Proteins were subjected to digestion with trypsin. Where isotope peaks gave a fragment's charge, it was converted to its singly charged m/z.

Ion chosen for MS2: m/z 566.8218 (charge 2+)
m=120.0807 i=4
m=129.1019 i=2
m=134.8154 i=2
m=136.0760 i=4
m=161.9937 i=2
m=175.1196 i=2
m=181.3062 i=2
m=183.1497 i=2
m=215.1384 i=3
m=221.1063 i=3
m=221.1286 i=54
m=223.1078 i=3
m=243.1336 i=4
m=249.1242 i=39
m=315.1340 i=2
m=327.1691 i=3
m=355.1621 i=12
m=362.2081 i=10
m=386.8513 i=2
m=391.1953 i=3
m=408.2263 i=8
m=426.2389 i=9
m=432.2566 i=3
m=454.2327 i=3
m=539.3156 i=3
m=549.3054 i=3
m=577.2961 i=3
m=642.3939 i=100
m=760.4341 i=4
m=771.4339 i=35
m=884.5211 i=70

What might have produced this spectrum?
  TFLEPLGISR | confident

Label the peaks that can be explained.
175.1196 is y1, 432.2566 is y4, 642.3939 is y6, 771.4339 is y7, 884.5211 is y8, 249.1242 is b2, 362.2081 is b3, 221.1286 is a2, 215.1384 is int(LE-28), 243.1336 is int(LE), 120.0807 is immonium F

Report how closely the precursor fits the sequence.
A theoretical m/z of 566.8217 puts the error at +0.2 ppm.

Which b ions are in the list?
b2 and b3.

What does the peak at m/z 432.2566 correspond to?
m/z 432.2566 is y4: the last 4 residues (GISR), charge 1+.